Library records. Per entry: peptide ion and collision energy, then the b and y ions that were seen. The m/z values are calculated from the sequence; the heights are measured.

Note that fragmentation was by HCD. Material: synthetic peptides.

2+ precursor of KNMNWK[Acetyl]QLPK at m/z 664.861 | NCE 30
147.1128 <140> y1
243.1452 <30> b2
244.1656 <999> y2
357.2496 <110> y3
374.1856 <70> b3
422.7104 <30> b6²⁺
485.3082 <70> y4
486.7396 <20> b7²⁺
655.4138 <150> y5
674.3079 <60> b5
841.4930 <140> y6
844.4134 <110> b6
955.5359 <200> y7
972.4720 <150> b7
1085.5560 <410> b8
1086.5764 <360> y8
1200.6194 <400> y9

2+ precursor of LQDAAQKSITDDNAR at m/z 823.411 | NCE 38
175.1190 <210> y1
242.1499 <320> b2
246.1561 <50> y2
357.1768 <440> b3
360.1990 <659> y3
428.2140 <140> b4
475.2259 <529> y4
499.2511 <50> b5
510.2594 <50> y9²⁺
590.2529 <120> y5
645.3259 <30> y12²⁺
691.3005 <360> y6
766.8686 <20> y14²⁺
804.3846 <300> y7
891.4166 <999> y8
1019.5116 <569> y9
1147.5702 <240> y10
1218.6073 <250> y11
1289.6444 <130> y12
1404.6714 <170> y13

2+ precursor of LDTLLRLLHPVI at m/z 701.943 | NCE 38
132.1019 <20> y1
229.1183 <140> b2
231.1703 <260> y2
328.2231 <589> y3
330.1660 <140> b3
356.7213 <40> b6²⁺
413.2633 <50> b7²⁺
424.2793 <60> y7²⁺
443.2500 <70> b4
465.2820 <60> y4
469.8053 <10> b8²⁺
538.3348 <410> b9²⁺
556.3341 <30> b5
586.8611 <90> b10²⁺
587.8871 <20> y10²⁺
636.3953 <30> b11²⁺
645.4006 <20> y11²⁺
712.4352 <240> b6
825.5193 <250> b7
847.5512 <270> y7
938.6033 <739> b8
960.6353 <50> y8
1073.7194 <30> y9
1075.6622 <999> b9
1174.7671 <30> y10
1289.7939 <40> y11

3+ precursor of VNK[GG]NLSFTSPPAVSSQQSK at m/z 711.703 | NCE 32
147.1128 <30> y1
214.1186 <30> b2
234.1448 <60> y2
362.2034 <40> y3
385.7114 <10> b6²⁺
456.2565 <40> b3
459.2456 <20> b7²⁺
466.2458 <240> y9²⁺
490.2620 <20> y4
514.7722 <999> y10²⁺
558.2882 <20> y11²⁺
570.2994 <40> b4
577.2940 <80> y5
664.3260 <260> y6
683.3835 <50> b5
735.3910 <30> b13²⁺
763.3945 <170> y7
770.4155 <70> b6
834.4316 <160> y8
917.4839 <40> b7
931.4843 <649> y9
1018.5316 <30> b8
1028.5371 <430> y10
1105.5636 <40> b9
1115.5691 <60> y11
1216.6168 <30> y12

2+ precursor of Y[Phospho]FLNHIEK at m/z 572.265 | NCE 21
147.1128 <649> y1
276.1554 <400> y2
377.2163 <110> y6²⁺
389.2395 <220> y3
391.1053 <719> b2
450.7505 <310> y7²⁺
504.1894 <200> b3
526.2984 <390> y4
640.3413 <789> y5
753.4254 <999> y6
755.2913 <240> b5
868.3753 <420> b6
997.4179 <869> b7

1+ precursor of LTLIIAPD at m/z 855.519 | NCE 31
215.1390 <234> b2
231.0975 <641> y2
302.1347 <247> y3
328.2231 <765> b3
415.2187 <25> y4
441.3072 <999> b4
554.3912 <160> b5
625.4283 <111> b6

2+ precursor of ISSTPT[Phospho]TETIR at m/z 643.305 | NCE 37
175.1190 <999> y1
201.1234 <819> b2
288.2030 <480> y2
389.2507 <330> y3
449.2075 <789> y7²⁺
518.2933 <350> y4
619.3409 <929> y5
897.4077 <170> y7
1085.4874 <120> y9
1172.5195 <100> y10

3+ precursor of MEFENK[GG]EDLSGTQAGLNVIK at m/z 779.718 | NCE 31
147.1128 <210> y1
260.1969 <210> y2
261.0904 <999> b2
359.2653 <90> y3
408.1588 <160> b3
421.7584 <40> y8²⁺
472.2822 <50> y9²⁺
473.3082 <220> y4
537.2014 <90> b4
569.2295 <50> b8²⁺
586.3923 <90> y5
625.7715 <20> b9²⁺
643.4138 <719> y6
651.2443 <80> b5
669.2875 <50> b10²⁺
697.7983 <30> b11²⁺
714.4509 <799> y7
748.3221 <40> b12²⁺
842.5094 <320> y8
843.9547 <60> y15²⁺
876.3807 <40> b15²⁺
893.3822 <80> b6
900.9761 <90> y16²⁺
943.5571 <170> y9
1000.5786 <450> y10
1022.4247 <60> b7
1039.0316 <130> y18²⁺
1087.6106 <410> y11
1103.5530 <20> y19²⁺
1137.4517 <110> b8
1200.6947 <80> y12
1250.5358 <50> b9
1315.7216 <70> y13
1337.5677 <30> b10
1444.7642 <70> y14

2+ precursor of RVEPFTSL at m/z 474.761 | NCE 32
132.1019 <759> y1
219.1339 <849> y2
256.1768 <70> b2
320.1816 <50> y3
365.6978 <80> b6²⁺
385.2194 <929> b3
482.2722 <569> b4
629.3406 <999> b5
730.3882 <599> b6
817.4203 <360> b7

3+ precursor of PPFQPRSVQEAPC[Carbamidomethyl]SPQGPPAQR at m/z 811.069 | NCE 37
175.1190 <220> y1
195.1128 <70> b2
236.1373 <10> y4²⁺
284.6637 <60> y5²⁺
303.1775 <60> y2
342.1812 <70> b3
374.2146 <20> y3
405.7165 <20> b7²⁺
425.7301 <90> y8²⁺
455.2507 <30> b8²⁺
469.2462 <20> y9²⁺
470.2398 <130> b4
471.2674 <180> y4
519.2800 <110> b9²⁺
568.3202 <450> y5
583.8013 <330> b10²⁺
597.7878 <40> y11²⁺
619.3198 <190> b11²⁺
625.3416 <649> y6
667.8462 <30> b12²⁺
723.3937 <20> b6
747.8616 <40> b13²⁺
753.4002 <200> y7
791.3776 <30> b14²⁺
810.4257 <20> b7
850.4530 <999> y8
909.4941 <40> b8
937.4850 <380> y9
981.4841 <160> y18²⁺
1037.5527 <80> b9
1045.5134 <60> y19²⁺
1097.5156 <240> y10
1119.0476 <140> y20²⁺
1166.5953 <290> b10
1167.5740 <619> y21²⁺
1194.5684 <569> y11
1237.6324 <180> b11
1265.6056 <110> y12
1394.6481 <40> y13
1522.7067 <20> y14
1581.7478 <10> b14
1708.8071 <20> y16

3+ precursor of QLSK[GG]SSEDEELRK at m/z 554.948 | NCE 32
147.1128 <120> y1
208.6526 <30> y3²⁺
242.1499 <100> b2
273.1739 <40> y4²⁺
303.2139 <150> y2
337.6952 <250> y5²⁺
395.2087 <250> y6²⁺
416.2980 <400> y3
459.7300 <80> y7²⁺
503.2460 <270> y8²⁺
545.3406 <519> y4
546.7620 <789> y9²⁺
667.8309 <240> y10²⁺
674.3832 <549> y5
711.3470 <809> y11²⁺
758.8655 <110> b12²⁺
767.8890 <130> y12²⁺
789.4101 <999> y6
918.4527 <260> y7
1005.4847 <180> y8
1092.5167 <440> y9

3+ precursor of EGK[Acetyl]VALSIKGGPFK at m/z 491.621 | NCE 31
147.1128 <170> y1
294.1812 <30> y2
317.1896 <60> y6²⁺
357.1768 <90> b3
373.7316 <30> y7²⁺
391.2340 <40> y3
417.2476 <330> y8²⁺
448.2554 <40> y4
456.2453 <20> b4
473.7896 <370> y9²⁺
505.2769 <360> y5
509.3082 <999> y10²⁺
527.2824 <10> b5
558.8424 <509> y11²⁺
633.3719 <310> y6
643.8952 <40> y12²⁺
672.4059 <40> y13²⁺
746.4559 <170> y7
833.4880 <480> y8
946.5720 <140> y9
1017.6091 <100> y10
1116.6776 <20> y11

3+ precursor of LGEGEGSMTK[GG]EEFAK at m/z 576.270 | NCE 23
147.1128 <60> y1
171.1128 <180> b2
218.1499 <30> y2
300.1554 <80> b3
357.1768 <20> b4
365.2183 <30> y3
433.2243 <30> y6²⁺
483.7482 <80> y7²⁺
486.2195 <20> b5
494.2609 <30> y4
549.2684 <50> y8²⁺
552.7531 <10> b10²⁺
592.7844 <20> y9²⁺
621.2952 <100> y10²⁺
623.3035 <90> y5
685.8165 <40> y11²⁺
714.3272 <420> y12²⁺
761.3134 <20> b8
778.8485 <450> y13²⁺
807.3593 <999> y14²⁺
865.4414 <60> y6
966.4891 <50> y7
1097.5295 <20> y8
1241.5830 <20> y10